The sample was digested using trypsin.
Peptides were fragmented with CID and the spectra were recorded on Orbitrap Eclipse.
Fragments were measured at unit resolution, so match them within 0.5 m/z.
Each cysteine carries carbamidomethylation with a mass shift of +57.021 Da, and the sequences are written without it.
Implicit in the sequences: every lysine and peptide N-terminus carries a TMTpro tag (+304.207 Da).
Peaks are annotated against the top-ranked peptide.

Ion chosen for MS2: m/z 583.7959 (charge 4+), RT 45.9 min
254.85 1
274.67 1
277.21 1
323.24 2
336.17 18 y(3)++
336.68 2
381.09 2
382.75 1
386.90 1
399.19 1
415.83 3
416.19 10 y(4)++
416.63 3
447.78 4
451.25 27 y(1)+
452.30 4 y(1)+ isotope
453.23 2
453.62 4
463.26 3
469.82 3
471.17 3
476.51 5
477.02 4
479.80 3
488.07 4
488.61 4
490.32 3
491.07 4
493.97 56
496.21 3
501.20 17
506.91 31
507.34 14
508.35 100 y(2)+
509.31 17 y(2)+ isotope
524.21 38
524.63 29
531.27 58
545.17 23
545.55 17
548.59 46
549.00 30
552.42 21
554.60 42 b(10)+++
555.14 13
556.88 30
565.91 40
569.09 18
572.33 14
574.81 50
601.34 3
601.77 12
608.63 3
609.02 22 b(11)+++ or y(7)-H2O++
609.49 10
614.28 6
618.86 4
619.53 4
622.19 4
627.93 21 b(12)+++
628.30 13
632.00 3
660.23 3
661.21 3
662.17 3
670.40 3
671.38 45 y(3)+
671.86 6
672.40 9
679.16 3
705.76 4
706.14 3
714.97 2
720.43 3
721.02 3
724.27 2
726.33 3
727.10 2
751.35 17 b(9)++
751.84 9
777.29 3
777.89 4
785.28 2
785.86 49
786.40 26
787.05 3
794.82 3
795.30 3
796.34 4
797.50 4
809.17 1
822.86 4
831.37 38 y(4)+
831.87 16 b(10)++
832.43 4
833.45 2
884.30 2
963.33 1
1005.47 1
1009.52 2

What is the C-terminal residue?
It is lysine (K).

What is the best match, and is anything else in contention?
RHCVQLENCCYGK 90%

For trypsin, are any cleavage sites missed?
1 in total, after R1.

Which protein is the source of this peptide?
Glycosyl hydrolase family 109 protein (KY5_0521, A0A291Q1E4), residues 203 to 215.

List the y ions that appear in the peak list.
y1, y2, y3 and y4.